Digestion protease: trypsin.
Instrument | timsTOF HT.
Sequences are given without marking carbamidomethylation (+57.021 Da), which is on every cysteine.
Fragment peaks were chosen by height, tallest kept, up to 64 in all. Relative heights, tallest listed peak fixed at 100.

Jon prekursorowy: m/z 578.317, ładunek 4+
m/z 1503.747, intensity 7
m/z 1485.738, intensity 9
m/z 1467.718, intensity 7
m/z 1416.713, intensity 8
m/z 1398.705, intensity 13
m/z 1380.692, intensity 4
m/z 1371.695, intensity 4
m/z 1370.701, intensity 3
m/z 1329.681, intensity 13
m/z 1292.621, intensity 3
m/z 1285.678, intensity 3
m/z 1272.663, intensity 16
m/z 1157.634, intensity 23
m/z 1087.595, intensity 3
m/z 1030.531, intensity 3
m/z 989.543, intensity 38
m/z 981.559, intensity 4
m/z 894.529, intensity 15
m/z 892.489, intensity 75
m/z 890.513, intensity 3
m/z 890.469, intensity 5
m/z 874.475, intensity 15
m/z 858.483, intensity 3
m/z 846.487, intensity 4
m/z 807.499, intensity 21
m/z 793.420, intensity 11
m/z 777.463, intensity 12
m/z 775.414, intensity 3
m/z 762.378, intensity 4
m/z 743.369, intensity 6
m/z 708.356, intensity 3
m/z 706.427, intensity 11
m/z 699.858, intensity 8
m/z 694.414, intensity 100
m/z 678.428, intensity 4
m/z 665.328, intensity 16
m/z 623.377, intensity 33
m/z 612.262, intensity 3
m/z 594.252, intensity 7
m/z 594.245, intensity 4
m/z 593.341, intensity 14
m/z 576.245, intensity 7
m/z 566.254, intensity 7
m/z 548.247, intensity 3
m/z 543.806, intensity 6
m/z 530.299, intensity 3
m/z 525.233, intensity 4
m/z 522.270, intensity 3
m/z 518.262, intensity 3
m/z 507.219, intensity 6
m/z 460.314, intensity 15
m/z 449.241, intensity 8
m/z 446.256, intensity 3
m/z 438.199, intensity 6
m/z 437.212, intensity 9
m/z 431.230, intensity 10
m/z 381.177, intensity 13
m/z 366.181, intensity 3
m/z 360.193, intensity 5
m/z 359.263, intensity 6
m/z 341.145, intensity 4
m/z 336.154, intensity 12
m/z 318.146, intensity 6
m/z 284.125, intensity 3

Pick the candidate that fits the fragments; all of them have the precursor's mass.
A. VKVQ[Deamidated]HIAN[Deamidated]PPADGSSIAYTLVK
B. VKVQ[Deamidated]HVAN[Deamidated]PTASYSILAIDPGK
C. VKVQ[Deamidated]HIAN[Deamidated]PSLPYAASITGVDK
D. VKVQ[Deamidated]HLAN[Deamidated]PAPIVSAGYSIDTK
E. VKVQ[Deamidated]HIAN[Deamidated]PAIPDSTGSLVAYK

VKVQ[Deamidated]HIAN[Deamidated]PPADGSSIAYTLVK, labeled A. Matched b and y ions stand at 18 for A, 1 for B, 6 for C, 7 for D and 5 for E.

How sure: good
Matched peaks: y6 = 694.414, b8 = 892.489, b9 = 989.543, y5 = 623.377, b11 = 1157.634, y7 = 807.499, b12 = 1272.663, y8 = 894.529, b8-H2O = 874.475, y4 = 460.314, b5 = 593.341, b13 = 1329.681, b14-H2O = 1398.705, int. AN[Deamidated]PP = 381.177, b7 = 777.463, int. AYT = 336.154, b6 = 706.427, int. HIAN[Deamidated] = 437.212, b15-H2O = 1485.738, b14-H2O 2+ = 699.858, int. IAYT = 449.241, b14 = 1416.713, b15 = 1503.747, int. AYT-H2O = 318.146, b10 2+ = 543.806, int. PPADG = 438.199, b15-H2O 2+ = 743.369, y3 = 359.263, y9 = 981.559, a6 = 678.428, int. PPADGS = 525.233, int. PADG = 341.145, int. VQ[Deamidated]H = 366.181, int. AN[Deamidated]P = 284.125